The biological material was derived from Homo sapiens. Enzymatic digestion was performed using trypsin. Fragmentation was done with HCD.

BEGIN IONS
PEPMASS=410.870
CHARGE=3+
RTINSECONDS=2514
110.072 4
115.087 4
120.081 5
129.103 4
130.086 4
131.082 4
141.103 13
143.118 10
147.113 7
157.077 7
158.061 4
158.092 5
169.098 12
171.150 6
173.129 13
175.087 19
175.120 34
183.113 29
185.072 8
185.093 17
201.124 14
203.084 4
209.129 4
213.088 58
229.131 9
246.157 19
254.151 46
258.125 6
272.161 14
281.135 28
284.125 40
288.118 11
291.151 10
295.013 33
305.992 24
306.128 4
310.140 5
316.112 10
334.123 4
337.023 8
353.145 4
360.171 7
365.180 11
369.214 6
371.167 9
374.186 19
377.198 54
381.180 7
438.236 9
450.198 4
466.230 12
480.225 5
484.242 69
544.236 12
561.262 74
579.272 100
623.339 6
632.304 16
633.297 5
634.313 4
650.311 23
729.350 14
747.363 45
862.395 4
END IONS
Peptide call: LSAPDPAW(+15.99)MAR
Assignment confidence: weak
Competing matches: LSAPDPAWM(+15.99)AR [very weak]
Protein: Protocadherin-12 (PCDH12, Q9NPG4)
Peak identities under the best match: 141.103 -> int(AP-CO) | 158.092 -> y1-NH3 | 169.098 -> int(AP) | 173.129 -> a2 | 175.120 -> y1 | 183.113 -> b2-H2O | 185.093 -> int(PD-CO) | 201.124 -> b2 | 203.084 -> int(MA) | 213.088 -> int(PD) | 229.131 -> y2-NH3 | 246.157 -> y2 | 254.151 -> b3-H2O | 272.161 -> b3 | 284.125 -> int(APD) | 306.128 -> int(W(+15.99)M-CO) | 310.140 -> int(PDP) | 334.123 -> int(W(+15.99)M) | 360.171 -> y3-NH3 | 369.214 -> b4 | 374.186 -> y6^2 | 377.198 -> y3 | 381.180 -> int(APDP) | 466.230 -> b5-H2O | 480.225 -> y8^2 | 484.242 -> b5 | 561.262 -> y4-H2O | 579.272 -> y4 | 650.311 -> y5 | 747.363 -> y6 | 862.395 -> y7